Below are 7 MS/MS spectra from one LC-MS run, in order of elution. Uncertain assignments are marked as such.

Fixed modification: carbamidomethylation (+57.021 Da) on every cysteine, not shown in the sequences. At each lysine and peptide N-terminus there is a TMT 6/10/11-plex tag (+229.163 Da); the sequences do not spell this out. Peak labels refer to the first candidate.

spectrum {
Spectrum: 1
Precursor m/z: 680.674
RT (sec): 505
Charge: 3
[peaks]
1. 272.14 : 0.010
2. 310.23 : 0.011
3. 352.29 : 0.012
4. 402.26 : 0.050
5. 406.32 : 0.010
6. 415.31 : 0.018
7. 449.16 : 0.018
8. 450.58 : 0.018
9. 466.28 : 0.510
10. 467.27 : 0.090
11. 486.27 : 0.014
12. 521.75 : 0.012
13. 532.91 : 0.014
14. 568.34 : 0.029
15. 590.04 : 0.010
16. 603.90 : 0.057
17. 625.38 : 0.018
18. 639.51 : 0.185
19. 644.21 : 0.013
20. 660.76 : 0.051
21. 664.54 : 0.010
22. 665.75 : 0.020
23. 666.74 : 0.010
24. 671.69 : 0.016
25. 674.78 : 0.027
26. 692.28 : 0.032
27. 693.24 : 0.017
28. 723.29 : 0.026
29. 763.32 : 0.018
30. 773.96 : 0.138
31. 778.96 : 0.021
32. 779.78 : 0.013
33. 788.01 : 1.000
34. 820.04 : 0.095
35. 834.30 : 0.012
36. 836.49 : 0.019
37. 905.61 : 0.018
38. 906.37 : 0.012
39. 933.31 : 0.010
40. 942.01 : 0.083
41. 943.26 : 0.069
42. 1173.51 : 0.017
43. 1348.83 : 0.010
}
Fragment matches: none made
First choice: none found
Neutral mass: 2039.000 Da

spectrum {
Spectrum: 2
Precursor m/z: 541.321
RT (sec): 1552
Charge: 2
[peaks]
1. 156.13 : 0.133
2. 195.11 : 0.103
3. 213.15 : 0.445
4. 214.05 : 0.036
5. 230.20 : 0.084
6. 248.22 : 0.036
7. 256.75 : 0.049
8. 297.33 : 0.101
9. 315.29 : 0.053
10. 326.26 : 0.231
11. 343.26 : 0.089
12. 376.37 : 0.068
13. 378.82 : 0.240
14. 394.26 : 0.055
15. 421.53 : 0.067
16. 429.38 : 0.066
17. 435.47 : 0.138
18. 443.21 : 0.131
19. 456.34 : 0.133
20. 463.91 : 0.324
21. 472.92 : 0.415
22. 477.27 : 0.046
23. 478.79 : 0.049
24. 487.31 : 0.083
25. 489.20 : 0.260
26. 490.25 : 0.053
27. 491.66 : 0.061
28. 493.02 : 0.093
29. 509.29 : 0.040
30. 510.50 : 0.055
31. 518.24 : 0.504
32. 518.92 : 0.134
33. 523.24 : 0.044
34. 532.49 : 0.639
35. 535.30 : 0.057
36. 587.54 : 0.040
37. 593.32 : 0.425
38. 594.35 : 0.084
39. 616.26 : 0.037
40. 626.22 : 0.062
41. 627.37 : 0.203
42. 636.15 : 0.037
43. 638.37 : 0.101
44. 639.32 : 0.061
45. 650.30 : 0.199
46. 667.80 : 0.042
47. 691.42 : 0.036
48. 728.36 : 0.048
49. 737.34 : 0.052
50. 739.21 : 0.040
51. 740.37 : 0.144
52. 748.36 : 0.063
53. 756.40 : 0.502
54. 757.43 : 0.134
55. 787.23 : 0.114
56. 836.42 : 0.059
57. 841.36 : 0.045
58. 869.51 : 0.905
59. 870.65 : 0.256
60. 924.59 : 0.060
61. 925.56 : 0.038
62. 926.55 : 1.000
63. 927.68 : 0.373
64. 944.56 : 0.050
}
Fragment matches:
156.13 y1
213.15 y2
326.26 y3
489.20 y4
626.22 y5
343.26 b1
456.34 b2
593.32 b3
756.40 b4
378.82 b4++
869.51 b5
435.47 b5++
926.55 b6
463.91 b6++
195.11 y2-H2O
315.29 a1
532.49 prec-H2O++
490.25 y4 isotope
594.35 b3 isotope
757.43 b4 isotope
870.65 b5 isotope
927.68 b6 isotope
First choice: LLHYLGH
Posterior probability: 0.99
Other candidates: -
Bond coverage: 6 of 6 | Neutral mass: 1080.627 Da | Residues the ladder does not order: none

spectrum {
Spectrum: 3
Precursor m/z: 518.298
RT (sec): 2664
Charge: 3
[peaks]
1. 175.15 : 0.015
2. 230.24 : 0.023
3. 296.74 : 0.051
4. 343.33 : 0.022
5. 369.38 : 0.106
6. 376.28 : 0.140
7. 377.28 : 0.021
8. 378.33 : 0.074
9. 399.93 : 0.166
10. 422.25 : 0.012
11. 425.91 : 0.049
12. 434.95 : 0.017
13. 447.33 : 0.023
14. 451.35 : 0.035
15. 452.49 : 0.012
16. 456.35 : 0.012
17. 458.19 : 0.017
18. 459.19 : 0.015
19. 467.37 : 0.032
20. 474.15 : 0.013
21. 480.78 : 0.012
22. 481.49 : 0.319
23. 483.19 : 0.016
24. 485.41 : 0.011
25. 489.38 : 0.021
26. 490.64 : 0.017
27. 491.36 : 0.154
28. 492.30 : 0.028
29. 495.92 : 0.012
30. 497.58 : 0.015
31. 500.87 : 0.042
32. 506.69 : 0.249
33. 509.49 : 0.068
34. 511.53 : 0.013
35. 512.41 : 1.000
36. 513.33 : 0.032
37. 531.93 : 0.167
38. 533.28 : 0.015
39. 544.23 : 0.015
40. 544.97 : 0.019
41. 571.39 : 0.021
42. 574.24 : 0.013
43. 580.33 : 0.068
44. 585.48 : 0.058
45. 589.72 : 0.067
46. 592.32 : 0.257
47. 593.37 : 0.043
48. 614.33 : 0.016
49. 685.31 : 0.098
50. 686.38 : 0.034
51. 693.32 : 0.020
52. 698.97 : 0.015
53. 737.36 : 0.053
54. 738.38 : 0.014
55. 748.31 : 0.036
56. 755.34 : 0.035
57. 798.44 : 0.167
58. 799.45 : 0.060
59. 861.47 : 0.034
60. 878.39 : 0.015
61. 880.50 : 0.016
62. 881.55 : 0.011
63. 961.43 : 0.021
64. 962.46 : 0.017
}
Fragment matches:
376.28 y1
491.36 y2
592.32 y3
296.74 y3++
755.34 y4
378.33 y4++
571.39 b3
685.31 b4
343.33 b4++
798.44 b5
399.93 b5++
961.43 b6
481.49 b6++
531.93 b7++
737.36 y4-H2O
369.38 y4-H2O++
580.33 b8-H2O++
512.41 prec-H2O+++
377.28 y1 isotope
492.30 y2 isotope
593.37 y3 isotope
686.38 b4 isotope
738.38 y4-H2O isotope
799.45 b5 isotope
962.46 b6 isotope
First choice: PMINLYTDK
Posterior probability: 0.99
Other candidates: -
Bond coverage: 6 of 8 | Neutral mass: 1551.872 Da | Residues the ladder does not order: P1-I3

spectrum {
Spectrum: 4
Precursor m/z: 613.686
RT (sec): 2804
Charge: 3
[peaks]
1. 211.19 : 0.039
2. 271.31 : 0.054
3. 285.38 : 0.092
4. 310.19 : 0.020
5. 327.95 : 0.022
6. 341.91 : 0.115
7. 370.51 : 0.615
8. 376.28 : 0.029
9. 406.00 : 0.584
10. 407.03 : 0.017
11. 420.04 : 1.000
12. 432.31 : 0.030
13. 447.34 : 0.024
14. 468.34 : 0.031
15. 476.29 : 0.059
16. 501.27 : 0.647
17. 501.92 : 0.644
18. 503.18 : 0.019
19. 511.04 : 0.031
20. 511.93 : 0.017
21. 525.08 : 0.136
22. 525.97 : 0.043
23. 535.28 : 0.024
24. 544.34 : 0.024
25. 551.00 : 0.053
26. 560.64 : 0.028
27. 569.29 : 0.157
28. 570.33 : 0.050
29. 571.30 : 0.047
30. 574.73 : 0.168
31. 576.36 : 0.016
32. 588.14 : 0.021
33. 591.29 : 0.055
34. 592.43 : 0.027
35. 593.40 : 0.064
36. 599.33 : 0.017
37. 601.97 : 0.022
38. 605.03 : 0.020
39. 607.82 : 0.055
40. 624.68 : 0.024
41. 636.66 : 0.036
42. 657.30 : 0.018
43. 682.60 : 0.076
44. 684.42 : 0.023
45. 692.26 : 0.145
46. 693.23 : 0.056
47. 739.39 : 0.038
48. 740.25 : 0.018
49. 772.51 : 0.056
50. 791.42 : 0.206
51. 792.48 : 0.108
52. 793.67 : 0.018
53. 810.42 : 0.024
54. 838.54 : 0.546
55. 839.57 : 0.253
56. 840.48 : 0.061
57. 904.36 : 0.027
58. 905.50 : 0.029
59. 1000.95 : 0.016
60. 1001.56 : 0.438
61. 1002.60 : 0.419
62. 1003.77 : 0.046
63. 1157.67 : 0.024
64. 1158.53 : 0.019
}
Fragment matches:
476.29 y4
591.29 y5
692.26 y6
791.42 y7
904.36 y8
1001.56 y9
501.27 y9++
551.00 y10++
1157.67 y11
432.31 b2
569.29 b3
285.38 b3++
341.91 b4++
739.39 b5
370.51 b5++
838.54 b6
420.04 b6++
468.34 b7++
525.08 b8++
574.73 b9++
592.43 y5 isotope
693.23 y6 isotope
740.25 b5 isotope
792.48 y7 isotope
839.57 b6 isotope
1158.53 y11 isotope
First choice: MAHLGVPIVTDSTLR
Posterior probability: 0.99
Other candidates: -
Bond coverage: 10 of 14 | Neutral mass: 1838.036 Da | Residues the ladder does not order: M1-A2, S12-R15

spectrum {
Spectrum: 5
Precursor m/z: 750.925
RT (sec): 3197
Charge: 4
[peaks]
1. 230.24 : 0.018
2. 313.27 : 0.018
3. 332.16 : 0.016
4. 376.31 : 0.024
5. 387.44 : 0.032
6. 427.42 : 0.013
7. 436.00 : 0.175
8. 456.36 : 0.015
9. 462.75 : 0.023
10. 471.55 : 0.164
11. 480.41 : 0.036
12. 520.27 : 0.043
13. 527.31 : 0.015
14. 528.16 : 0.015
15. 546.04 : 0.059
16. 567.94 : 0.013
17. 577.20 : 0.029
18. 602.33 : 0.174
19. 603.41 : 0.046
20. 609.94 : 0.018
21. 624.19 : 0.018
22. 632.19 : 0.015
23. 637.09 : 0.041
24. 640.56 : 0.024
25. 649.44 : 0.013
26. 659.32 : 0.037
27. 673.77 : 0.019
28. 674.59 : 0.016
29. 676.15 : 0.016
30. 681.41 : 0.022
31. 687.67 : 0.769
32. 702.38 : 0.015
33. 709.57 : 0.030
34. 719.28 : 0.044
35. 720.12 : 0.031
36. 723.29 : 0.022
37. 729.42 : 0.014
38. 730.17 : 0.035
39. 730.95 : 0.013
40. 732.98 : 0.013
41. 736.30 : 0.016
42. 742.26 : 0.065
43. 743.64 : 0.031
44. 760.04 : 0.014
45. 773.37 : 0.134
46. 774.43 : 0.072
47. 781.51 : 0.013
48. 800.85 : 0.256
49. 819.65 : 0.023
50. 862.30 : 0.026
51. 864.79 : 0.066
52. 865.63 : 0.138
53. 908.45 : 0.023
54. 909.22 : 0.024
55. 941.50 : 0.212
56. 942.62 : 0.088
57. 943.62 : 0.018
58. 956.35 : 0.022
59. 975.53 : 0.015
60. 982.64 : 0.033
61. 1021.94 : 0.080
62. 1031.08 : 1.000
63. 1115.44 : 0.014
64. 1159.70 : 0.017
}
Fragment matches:
376.31 y1
602.33 y3
480.41 y4++
709.57 y8++
908.45 y12++
1031.08 y14++
687.67 y14+++
659.32 b4
773.37 b5
436.00 b6++
941.50 b7
471.55 b7++ or y4-H2O++
603.41 y3 isotope
774.43 b5 isotope
942.62 b7 isotope
First choice: TQSLNPAPFSPLTAQQMKPEK
Posterior probability: 0.99
Other candidates: -
Bond coverage: 9 of 20 | Neutral mass: 2999.671 Da | Residues the ladder does not order: T1-L4, P8-F9, S10-T13, A14-M17, P19-E20

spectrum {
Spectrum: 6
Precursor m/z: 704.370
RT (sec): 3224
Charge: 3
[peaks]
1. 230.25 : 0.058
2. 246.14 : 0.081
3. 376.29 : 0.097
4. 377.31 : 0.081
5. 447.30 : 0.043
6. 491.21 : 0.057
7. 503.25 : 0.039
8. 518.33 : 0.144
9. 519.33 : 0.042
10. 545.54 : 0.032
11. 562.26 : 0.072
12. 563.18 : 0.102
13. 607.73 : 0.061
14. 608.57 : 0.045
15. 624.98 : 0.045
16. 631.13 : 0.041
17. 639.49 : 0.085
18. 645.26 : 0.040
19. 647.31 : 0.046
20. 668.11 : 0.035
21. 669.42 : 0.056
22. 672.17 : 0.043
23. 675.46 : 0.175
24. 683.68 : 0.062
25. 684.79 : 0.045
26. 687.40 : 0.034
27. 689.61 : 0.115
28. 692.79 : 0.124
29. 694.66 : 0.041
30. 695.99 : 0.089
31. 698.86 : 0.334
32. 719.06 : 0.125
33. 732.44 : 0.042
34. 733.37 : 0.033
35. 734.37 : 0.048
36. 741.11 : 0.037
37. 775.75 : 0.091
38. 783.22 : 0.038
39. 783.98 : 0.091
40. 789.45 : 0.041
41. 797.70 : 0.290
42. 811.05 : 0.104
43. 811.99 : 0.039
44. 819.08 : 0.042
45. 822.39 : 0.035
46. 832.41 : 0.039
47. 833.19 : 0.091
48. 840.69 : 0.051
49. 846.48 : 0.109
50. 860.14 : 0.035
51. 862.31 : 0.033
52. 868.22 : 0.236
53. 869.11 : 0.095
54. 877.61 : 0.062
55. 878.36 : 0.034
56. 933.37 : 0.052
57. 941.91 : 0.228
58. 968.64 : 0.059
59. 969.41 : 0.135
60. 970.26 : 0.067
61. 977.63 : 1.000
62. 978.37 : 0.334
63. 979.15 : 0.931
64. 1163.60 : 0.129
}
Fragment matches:
376.29 y1
447.30 y2
518.33 y3
669.42 y4
645.26 y10++
719.06 y11++
775.75 y12++
811.05 y13++
868.22 y14++
491.21 b2
246.14 b2++
562.26 b3
675.46 b4
822.39 b5
797.70 b12++
833.19 b13++
519.33 y3 isotope
First choice: FNALFAQGNYSEAAK, carrying a sodium ion in place of a proton (+21.982 Da) at an undetermined site
Posterior probability: 0.90
Other candidates: -
Neutral mass: 2110.088 Da

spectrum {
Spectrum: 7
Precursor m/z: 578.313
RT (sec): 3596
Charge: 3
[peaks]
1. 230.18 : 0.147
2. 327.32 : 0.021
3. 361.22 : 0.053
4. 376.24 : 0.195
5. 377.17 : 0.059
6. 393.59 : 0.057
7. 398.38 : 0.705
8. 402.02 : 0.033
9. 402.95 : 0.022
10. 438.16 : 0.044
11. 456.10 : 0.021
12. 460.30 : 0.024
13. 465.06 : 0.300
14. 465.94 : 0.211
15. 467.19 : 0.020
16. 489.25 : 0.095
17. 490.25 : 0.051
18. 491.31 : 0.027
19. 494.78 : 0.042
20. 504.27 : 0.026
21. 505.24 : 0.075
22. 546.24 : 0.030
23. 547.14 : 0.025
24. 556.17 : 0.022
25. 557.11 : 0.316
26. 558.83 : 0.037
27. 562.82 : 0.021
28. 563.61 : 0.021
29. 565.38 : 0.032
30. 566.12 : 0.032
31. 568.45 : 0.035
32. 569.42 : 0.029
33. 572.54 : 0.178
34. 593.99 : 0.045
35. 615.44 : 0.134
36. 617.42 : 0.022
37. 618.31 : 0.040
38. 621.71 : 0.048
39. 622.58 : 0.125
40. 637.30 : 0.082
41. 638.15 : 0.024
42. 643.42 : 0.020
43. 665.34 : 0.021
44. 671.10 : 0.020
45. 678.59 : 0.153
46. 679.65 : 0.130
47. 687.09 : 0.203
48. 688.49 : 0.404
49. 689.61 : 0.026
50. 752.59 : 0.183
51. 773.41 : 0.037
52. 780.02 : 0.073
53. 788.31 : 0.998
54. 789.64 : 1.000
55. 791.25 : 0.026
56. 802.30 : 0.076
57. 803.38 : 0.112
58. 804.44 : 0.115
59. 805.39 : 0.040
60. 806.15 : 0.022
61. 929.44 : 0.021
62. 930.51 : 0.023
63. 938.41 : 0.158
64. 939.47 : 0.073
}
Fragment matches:
376.24 y1
504.27 y2
617.42 y3
773.41 y5
593.99 y8++
637.30 y9++
687.09 y10++
361.22 b1
460.30 b2
615.44 b9++
572.54 prec-H2O+++
377.17 y1 isotope
First choice: MVSMMEGVIQK + a sodium ion in place of a proton (+21.982 Da) (site open)
Posterior probability: 0.30
Other candidates: -
Neutral mass: 1731.917 Da

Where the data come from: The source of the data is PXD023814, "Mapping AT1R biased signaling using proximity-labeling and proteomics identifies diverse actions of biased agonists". Sample source (organism): Homo sapiens. Doxycycline-induced AT1R-APEX cells, biotin-phenol/H2O2 labeling, TCA precipitation, streptavidin enrichment, LysC/trypsin on-bead digestion, SL-TMT labeling and pooling, Sep-Pak C18; Orbitrap Fusion / Fusion Lumos LC-MS/MS. Proteins were digested with trypsin. The spectra were recorded with CID fragmentation. Fragment m/z values are accurate only to about 0.5.